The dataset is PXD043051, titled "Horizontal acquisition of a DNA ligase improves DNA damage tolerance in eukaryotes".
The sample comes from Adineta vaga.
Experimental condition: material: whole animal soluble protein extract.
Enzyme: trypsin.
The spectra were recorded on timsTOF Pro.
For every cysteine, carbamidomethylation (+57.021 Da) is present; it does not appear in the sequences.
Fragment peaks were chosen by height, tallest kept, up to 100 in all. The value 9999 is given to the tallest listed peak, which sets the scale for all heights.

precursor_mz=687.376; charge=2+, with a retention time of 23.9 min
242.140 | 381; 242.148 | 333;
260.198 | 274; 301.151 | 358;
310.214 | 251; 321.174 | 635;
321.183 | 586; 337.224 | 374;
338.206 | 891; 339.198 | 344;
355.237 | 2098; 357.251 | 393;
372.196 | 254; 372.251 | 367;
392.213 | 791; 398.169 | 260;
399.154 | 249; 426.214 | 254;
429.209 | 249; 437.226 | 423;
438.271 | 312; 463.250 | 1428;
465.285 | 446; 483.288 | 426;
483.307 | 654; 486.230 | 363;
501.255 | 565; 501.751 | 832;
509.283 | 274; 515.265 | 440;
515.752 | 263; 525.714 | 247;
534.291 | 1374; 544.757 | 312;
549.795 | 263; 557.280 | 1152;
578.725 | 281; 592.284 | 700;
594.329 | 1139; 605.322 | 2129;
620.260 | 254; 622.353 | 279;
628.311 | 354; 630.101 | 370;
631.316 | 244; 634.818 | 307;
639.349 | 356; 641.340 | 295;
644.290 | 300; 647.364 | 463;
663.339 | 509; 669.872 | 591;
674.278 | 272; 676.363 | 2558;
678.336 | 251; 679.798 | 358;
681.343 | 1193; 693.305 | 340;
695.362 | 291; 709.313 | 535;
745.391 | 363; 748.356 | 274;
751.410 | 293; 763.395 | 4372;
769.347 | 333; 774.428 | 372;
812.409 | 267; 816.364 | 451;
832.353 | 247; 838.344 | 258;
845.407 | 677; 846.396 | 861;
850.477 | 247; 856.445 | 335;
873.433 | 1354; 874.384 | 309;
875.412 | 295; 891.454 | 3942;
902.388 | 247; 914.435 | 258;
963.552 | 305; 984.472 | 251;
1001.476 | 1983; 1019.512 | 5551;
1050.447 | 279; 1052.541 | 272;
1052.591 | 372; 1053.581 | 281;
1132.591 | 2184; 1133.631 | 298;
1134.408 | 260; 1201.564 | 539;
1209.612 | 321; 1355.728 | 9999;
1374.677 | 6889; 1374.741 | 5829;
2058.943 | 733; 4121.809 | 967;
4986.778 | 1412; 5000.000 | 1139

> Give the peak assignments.
321.174 y3 +SSK; 392.213 y4 +A; 463.250 y5 +A; 534.291 y6 +A; 605.322 y7 +A; 676.363 y8 +A; 763.395 y9 +S; 891.454 y10 +Q; 1019.512 y11 +Q; 1132.591 y12 +I; 242.148 b2 +QL; 355.237 b3 +I; 483.288 b4 +Q; 1053.581 b11; 745.391 y9-H2O; 873.433 y10-H2O; 437.226 y10-H2O 2+; 501.255 y11-H2O 2+; 501.751 y11-NH3 2+; 337.224 b3-H2O; 338.206 b3-NH3; 465.285 b4-H2O; 594.329 b5-NH3; 681.343 b6-NH3; 751.410 b7-H2O; 1209.612 b13-H2O; 301.151 SAAA internal

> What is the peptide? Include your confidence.
QLIQQSAAAAASSK
Match confidence: very high
Other contenders: none close

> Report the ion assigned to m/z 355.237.
m/z 355.237 represents b3, namely the first 3 residues (QLI), charge 1+.

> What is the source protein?
BRCT domain-containing protein (IZO911_LOCUS19820, A0A814TMY3, Adineta steineri), residues 78 to 91 (other genes whose proteins hold it: 5).

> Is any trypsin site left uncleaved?
No site was missed.